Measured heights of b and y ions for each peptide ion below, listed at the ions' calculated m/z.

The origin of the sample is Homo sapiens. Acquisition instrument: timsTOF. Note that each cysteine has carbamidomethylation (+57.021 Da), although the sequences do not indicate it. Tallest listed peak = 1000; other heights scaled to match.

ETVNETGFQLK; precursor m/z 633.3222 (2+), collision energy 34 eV
388.255 585 = y3;
535.324 179 = y4;
573.251 171 = b5;
592.345 618 = y5;
693.393 1000 = y6;
822.436 374 = y7;
936.479 593 = y8;
1035.547 480 = y9

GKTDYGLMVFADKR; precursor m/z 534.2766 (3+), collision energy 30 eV
303.214 834 = y2;
318.677 874 = y5^2+;
418.241 551 = y3;
489.278 1000 = y4;
490.273 512 = y8^2+;
565.262 417 = b5;
622.283 472 = b6;
636.346 441 = y5;
657.829 472 = y11^2+;
708.353 748 = y12^2+;
735.367 433 = b7;
735.415 488 = y6;
866.408 205 = b8;
866.455 771 = y7;
965.476 378 = b9;
979.539 118 = y8;
1036.561 236 = y9

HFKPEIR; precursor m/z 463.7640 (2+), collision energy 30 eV
285.135 672 = b2;
288.203 821 = y2;
514.298 866 = y4;
642.393 702 = y5;
789.462 1000 = y6

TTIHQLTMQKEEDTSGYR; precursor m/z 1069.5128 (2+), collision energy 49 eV
453.246 714 = b4;
581.304 1000 = b5;
583.283 920 = y5;
694.388 524 = b6;
827.353 508 = y7;
956.396 619 = y8;
1084.491 143 = y9;
1444.637 793 = y12

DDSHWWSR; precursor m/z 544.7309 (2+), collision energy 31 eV
262.151 684 = y2;
448.230 891 = y3;
455.152 339 = b4;
634.310 1000 = y4;
641.231 155 = b5;
771.369 443 = y5;
827.311 517 = b6;
858.401 144 = y6;
973.427 132 = y7